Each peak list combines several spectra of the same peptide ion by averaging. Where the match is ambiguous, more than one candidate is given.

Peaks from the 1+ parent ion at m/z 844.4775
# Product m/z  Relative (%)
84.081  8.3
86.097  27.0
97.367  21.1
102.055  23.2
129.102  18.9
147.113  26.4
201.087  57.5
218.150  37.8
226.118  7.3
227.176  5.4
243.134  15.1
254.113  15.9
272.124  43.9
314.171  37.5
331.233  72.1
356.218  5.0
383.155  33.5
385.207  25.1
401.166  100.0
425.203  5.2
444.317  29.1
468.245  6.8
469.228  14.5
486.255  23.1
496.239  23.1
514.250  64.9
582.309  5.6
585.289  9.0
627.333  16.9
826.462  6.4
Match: EAAEILAK
Conf.: 0.99
PTMs: none
Molecular formula: C37H65N9O13
Theoretical neutral mass: 843.4702 Da
Intensity explained: 89%
Cleavages seen: 6 of 7
Organism: Escherichia coli
Explained peaks: 84.081 = immonium K-NH3, 86.097 = immonium L/I, 102.055 = a(1), 129.102 = y(1)-H2O, 147.113 = y(1), 201.087 = b(2), 218.150 = y(2), 227.176 = int(IL), 243.134 = int(EI), 272.124 = b(3), 314.171 = int(AEI), 331.233 = y(3), 356.218 = int(EIL), 383.155 = b(4)-H2O, 385.207 = int(AAEI), 401.166 = b(4), 444.317 = y(4), 486.255 = a(5), 496.239 = b(5)-H2O, 514.250 = b(5), 627.333 = b(6), 826.462 = precursor-H2O

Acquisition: The sample analysed here came from Escherichia coli. Tandem mass spectra were obtained by HCD.